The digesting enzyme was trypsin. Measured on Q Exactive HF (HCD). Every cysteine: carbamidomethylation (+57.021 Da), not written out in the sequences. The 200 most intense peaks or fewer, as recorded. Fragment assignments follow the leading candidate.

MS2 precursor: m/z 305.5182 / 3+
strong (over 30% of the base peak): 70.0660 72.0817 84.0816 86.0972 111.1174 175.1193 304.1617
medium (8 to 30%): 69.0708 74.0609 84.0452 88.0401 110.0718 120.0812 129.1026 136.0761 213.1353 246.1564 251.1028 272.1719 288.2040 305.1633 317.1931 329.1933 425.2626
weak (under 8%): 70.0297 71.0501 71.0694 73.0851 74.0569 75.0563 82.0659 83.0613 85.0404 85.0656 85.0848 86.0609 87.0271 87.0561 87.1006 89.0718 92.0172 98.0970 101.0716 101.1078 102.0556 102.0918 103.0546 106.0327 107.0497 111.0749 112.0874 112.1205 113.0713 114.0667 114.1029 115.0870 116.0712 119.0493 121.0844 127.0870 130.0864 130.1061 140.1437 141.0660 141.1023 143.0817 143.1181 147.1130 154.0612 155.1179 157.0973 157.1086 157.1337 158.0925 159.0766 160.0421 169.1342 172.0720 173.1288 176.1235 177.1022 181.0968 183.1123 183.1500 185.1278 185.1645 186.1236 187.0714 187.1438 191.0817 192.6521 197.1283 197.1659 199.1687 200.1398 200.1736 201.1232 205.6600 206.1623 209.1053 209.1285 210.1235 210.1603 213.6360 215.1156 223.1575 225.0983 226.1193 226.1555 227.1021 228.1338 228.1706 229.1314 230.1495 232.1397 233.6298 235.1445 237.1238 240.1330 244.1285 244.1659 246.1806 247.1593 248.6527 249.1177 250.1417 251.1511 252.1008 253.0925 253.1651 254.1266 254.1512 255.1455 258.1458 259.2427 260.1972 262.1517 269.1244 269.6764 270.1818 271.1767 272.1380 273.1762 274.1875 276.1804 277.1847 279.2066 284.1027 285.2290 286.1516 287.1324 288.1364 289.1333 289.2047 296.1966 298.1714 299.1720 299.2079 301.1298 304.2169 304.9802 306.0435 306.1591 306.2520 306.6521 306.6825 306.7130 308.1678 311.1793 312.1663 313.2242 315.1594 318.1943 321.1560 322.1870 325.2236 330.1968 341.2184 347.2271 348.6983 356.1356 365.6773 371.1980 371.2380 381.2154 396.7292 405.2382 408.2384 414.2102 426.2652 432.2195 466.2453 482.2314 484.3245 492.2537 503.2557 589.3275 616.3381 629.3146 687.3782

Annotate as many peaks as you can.
72.0817 → immonium V
73.0851 → immonium V iso1
84.0816 → immonium K-NH3
85.0848 → immonium K-NH3 iso1
86.0972 → immonium L/I
87.1006 → immonium L/I iso1
88.0401 → immonium D
101.1078 → immonium K
112.0874 → immonium R-NH3
141.1023 → b3-H2O++
157.1086 → y1-H2O
158.0925 → y1-NH3
175.1193 → y1
176.1235 → y1 iso1
210.1603 → b2-H2O
228.1706 → b2
229.1314 → y2-NH3
246.1564 → y2
247.1593 → y2 iso1
299.2079 → b3
313.2242 → internal KAL
317.1931 → y3
318.1943 → y3 iso1
408.2384 → y8++
414.2102 → y4-H2O
432.2195 → y4
503.2557 → y5
616.3381 → y6
687.3782 → y7

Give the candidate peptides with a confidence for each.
{"VKALADAAR": "99%"}